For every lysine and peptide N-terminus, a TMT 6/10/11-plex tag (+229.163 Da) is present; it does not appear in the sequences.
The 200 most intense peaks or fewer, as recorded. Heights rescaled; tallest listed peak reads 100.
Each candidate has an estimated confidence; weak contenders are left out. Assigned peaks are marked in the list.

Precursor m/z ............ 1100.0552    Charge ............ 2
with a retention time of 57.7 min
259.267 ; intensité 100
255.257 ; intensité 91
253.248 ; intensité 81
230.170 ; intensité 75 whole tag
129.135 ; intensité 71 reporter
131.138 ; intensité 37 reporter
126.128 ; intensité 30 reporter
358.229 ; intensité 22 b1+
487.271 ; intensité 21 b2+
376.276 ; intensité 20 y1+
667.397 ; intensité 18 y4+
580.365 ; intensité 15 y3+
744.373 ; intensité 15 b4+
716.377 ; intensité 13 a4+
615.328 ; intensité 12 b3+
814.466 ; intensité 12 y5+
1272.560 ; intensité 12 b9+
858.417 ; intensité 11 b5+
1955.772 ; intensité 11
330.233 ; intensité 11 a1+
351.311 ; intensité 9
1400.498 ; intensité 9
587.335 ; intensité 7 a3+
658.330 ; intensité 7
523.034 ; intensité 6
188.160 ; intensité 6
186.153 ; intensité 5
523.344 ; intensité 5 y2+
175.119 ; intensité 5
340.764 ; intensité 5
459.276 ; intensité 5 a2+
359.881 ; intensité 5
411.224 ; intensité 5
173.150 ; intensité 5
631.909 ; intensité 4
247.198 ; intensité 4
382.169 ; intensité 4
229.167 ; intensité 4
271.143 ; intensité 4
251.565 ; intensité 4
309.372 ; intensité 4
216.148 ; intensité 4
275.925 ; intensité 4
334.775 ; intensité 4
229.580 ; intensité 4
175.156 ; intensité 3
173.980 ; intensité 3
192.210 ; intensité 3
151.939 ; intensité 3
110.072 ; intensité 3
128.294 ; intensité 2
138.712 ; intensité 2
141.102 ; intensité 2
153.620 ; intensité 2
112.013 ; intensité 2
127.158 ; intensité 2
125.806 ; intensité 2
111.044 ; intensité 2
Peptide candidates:
#1 QEQENEGNNIFSGFK | firm, 99%
Mods: only the fixed ones | Elemental formula: C90[13C]8H149N23[15N]2O32 | Error: -2.3 ppm | Matched intensity: 49% | Bond coverage: 11 of 14 | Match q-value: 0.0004

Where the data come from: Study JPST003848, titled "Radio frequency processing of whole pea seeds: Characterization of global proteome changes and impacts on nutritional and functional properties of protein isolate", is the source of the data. Material from Lathyrus oleraceus subsp. oleraceus was analysed. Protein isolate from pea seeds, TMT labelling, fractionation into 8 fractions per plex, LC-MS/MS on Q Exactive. The digesting enzyme was trypsin. Spectra from Q Exactive.